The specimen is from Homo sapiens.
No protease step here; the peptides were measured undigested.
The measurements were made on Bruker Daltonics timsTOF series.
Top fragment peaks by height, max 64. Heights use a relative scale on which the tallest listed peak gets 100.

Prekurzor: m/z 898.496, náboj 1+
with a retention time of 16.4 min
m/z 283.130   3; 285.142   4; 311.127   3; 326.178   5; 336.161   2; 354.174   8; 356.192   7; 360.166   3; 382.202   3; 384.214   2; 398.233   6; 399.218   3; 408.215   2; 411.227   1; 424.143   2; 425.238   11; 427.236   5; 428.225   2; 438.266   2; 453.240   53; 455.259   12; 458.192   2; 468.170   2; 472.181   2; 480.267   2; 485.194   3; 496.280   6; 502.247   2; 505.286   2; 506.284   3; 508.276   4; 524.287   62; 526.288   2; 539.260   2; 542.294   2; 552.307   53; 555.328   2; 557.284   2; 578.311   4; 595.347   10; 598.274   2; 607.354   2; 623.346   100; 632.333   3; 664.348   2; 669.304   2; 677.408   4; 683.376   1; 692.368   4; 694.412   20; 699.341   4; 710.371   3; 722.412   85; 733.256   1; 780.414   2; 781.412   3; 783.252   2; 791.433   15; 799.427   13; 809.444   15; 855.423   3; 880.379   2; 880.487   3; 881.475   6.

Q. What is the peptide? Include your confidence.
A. VPAGGAVAVSA (near certain)

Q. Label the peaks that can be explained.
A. 354.174 [PAGGA internal], 382.202 [b5], 453.240 [b6], 552.307 [b7], 595.347 [a8], 623.346 [b8], 694.412 [a9], 722.412 [b9], 781.412 [y10-18], 791.433 [b10-18], 799.427 [y10], 809.444 [b10], 880.487 [parent-18], 881.475 [parent-17]